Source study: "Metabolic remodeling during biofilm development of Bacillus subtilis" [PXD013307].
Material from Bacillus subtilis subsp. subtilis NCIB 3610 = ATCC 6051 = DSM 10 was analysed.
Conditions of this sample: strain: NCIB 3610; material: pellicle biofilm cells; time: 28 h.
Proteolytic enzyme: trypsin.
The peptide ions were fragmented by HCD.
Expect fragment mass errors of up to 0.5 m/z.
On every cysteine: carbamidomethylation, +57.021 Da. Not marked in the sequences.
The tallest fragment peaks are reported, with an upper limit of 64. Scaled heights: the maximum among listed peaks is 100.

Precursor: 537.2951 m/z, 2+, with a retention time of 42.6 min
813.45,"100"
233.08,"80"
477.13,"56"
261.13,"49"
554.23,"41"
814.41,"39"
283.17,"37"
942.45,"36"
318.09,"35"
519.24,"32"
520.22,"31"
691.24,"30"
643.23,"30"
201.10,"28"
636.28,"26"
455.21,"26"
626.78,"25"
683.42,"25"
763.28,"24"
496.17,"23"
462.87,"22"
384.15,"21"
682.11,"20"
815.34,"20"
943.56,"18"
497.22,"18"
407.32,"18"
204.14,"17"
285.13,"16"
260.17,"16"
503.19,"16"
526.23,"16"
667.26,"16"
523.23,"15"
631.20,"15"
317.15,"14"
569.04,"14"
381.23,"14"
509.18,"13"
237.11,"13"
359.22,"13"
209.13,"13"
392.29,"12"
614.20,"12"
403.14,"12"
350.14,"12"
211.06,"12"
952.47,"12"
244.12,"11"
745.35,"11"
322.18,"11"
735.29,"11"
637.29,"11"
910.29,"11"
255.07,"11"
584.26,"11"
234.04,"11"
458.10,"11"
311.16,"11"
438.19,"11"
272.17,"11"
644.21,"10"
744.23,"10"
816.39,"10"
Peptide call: MEGLFHVIK - confident
Chemical formula: C50H80N12O12S | Theoretical neutral mass: 1072.5739 Da | Mass error: +1.6 ppm | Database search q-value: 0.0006 | Protein's organism: Bacillus subtilis | Peptide ends: one end was not made by the enzyme
Marked peaks: 233.08 a2 | 260.17 y2 | 261.13 b2 | 318.09 b3 | 322.18 y5(2+) | 359.22 y3 | 407.32 y7(2+) | 496.17 y4 | 643.23 y5 | 644.21 y5 isotope | 813.45 y7 | 942.45 y8 | 943.56 y8 isotope